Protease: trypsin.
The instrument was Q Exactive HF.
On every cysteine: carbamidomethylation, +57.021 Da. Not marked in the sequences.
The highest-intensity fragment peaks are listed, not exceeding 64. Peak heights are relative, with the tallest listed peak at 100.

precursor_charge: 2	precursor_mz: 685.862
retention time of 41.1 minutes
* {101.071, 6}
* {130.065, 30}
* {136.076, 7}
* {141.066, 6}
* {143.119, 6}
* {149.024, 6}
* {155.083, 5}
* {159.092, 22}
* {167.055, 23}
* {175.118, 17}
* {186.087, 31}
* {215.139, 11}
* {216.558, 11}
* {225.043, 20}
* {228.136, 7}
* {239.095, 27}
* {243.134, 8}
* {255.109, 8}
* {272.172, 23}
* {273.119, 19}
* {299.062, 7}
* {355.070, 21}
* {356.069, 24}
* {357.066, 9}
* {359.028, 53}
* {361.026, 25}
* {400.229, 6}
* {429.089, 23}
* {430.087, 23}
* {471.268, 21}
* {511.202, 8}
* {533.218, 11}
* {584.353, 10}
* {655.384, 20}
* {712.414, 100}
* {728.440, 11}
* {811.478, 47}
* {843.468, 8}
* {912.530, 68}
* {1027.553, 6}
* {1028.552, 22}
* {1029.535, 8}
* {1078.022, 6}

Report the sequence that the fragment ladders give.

Precursor m/z = 685.862, charge = 2+, neutral mass = 1369.709 Da.

From the C-terminus, the y series, with water plus one proton (19.018) as its origin:
y1 175.118: +156.100 = R
y2 272.172: +97.054 = P
y3 400.229: +128.057 = Q
y4 471.268: +71.039 = A
y5 584.353: +113.085 = L/I
y6 655.384: +71.031 = A
y7 712.414: +57.030 = G
y8 811.478: +99.064 = V
y9 912.530: +101.052 = T
Beyond the last y ion, up to the whole peptide (MH+): 458.19 = a gap, left open

b series, read from the N-terminus, beginning at a proton (1.007):
b2 186.087: +185.080 = a mass that would fit A + N, or G + Q
b3 273.119: +87.032 = S

b 273.119 plus y 912.530 differs from the neutral mass plus two protons by 186.08 = W

Together the steps give [185.080]SWTVGALAQPR, with each open stretch written as its mass. I and L are not distinguished.

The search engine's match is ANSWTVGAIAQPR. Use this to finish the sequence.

The gap of 185.080 is AN, calculated 185.080.
Total: 1369.710 Da calculated, 1369.709 Da from the precursor.

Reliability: high, 99%
Explained peaks:
| m/z | ion |
|---|---|
| 101.07 | Imm-Q |
| 159.09 | Imm-W |
| 175.12 | y1 |
| 186.09 | b2 |
| 228.14 | internal-VGA |
| 255.11 | b3-H2O |
| 272.17 | y2 |
| 273.12 | b3 |
| 400.23 | y3 |
| 471.27 | y4 |
| 584.35 | y5 |
| 655.38 | y6 |
| 712.41 | y7 |
| 811.48 | y8 |
| 912.53 | y9 |